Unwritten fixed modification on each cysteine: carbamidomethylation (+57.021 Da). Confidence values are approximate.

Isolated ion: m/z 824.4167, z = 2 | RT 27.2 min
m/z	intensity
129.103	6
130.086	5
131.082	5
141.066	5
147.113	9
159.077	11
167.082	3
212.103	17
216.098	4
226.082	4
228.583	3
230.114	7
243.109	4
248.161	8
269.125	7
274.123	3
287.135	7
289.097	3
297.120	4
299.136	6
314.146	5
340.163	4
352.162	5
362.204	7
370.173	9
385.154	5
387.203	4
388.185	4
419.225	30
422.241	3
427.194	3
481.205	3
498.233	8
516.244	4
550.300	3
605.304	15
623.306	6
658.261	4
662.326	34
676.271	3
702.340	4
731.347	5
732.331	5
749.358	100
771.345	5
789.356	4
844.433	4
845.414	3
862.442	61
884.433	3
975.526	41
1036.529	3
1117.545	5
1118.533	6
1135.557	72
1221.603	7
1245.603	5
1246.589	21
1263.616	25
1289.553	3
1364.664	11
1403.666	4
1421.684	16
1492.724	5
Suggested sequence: QNALGQMQNIQFQK
Confidence: high
Not ruled out: none close
PTMs: none; Calculated monoisotopic mass: 1646.8199 Da; Error: -0.6 ppm; Backbone bonds with an ion: 7 of 13; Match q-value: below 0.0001; Protein: Centrosomal protein of 78 kDa (CEP78, Q5JTW2); Protein positions: 589-602; Protein's organism: Homo sapiens; Residues whose order the peaks leave open: Q1-N2, G5-Q6, M7-I10, F12-Q13
Labelled peaks:
129.103	6	y1-H2O
130.086	5	y1-NH3
131.082	5	none
141.066	5	none
147.113	9	y1
159.077	11	none
167.082	3	none
212.103	17	none
216.098	4	none
226.082	4	b2-NH3
228.583	3	none
230.114	7	none
243.109	4	b2
248.161	8	none
269.125	7	none
274.123	3	none
287.135	7	none
289.097	3	none
297.120	4	b3-NH3
299.136	6	none
314.146	5	b3
340.163	4	none
352.162	5	none
362.204	7	none
370.173	9	none
385.154	5	none
387.203	4	none
388.185	4	none
419.225	30	none
422.241	3	y3
427.194	3	none
481.205	3	none
498.233	8	none
516.244	4	none
550.300	3	y4
605.304	15	none
623.306	6	none
658.261	4	none
662.326	34	none
676.271	3	none
702.340	4	none
731.347	5	none
732.331	5	none
749.358	100	none
771.345	5	none
789.356	4	none
844.433	4	none
845.414	3	none
862.442	61	none
884.433	3	none
975.526	41	none
1036.529	3	y8
1117.545	5	none
1118.533	6	none
1135.557	72	none
1221.603	7	y10
1245.603	5	none
1246.589	21	none
1263.616	25	none
1289.553	3	none
1364.664	11	none
1403.666	4	none
1421.684	16	none
1492.724	5	none

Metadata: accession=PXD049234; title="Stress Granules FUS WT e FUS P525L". The biological material was derived from Homo sapiens. Experimental condition: material: stress granule immunoprecipitate; genotype: FUS wild type; treatment: anti-GFP pull-down (GFP-G3BP1); stress: sodium arsenite 0.5 mM. Protein digestion was performed with trypsin. MS2 spectra: HCD, acquired on Orbitrap Exploris 480.